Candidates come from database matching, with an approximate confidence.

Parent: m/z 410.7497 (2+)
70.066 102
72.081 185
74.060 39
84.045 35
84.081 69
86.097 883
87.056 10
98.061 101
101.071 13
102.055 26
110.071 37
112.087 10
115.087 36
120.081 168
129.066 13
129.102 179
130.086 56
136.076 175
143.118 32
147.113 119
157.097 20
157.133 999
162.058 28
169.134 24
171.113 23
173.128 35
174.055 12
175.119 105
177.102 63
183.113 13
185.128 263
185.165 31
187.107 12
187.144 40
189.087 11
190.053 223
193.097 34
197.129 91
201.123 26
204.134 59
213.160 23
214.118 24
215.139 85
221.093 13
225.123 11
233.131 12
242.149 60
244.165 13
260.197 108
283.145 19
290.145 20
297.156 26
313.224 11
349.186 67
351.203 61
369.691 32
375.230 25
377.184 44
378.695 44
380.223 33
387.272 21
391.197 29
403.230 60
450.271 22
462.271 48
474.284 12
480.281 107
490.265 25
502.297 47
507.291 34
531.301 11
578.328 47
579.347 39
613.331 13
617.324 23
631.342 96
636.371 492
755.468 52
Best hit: ALGVGYLK, probability 99%
Precursor mass error: -0.7 ppm; Residues whose order the peaks leave open: G5-Y6
Labelled peaks: {"72.081": "Imm-V", "84.081": "Imm-K-NH3", "86.097": "Imm-L/I", "129.102": "y1-H2O", "130.086": "y1-NH3", "136.076": "Imm-Y", "143.118": "internal LG-CO", "147.113": "y1", "157.097": "internal GV", "157.133": "a2", "171.113": "internal LG", "185.128": "b2", "193.097": "internal GY-CO", "214.118": "internal GVG", "221.093": "internal GY", "242.149": "b3", "260.197": "y2", "375.230": "y7(2+)", "377.184": "internal GVGY", "462.271": "y4-H2O", "480.281": "y4", "579.347": "y5", "636.371": "y6"}

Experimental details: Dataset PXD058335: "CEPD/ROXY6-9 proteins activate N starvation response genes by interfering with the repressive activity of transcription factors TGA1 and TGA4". Taxon: Arabidopsis thaliana. Sample details: strain: Col-0; material: root; treatment: biotin 150 µM, 1 h; extract: streptavidin pull-down of biotinylated proteins. Enzyme: trypsin. Instrument: Q Exactive HF. The peak lists were processed by MaxQuant, which moves fragments of known charge to their 1+ m/z.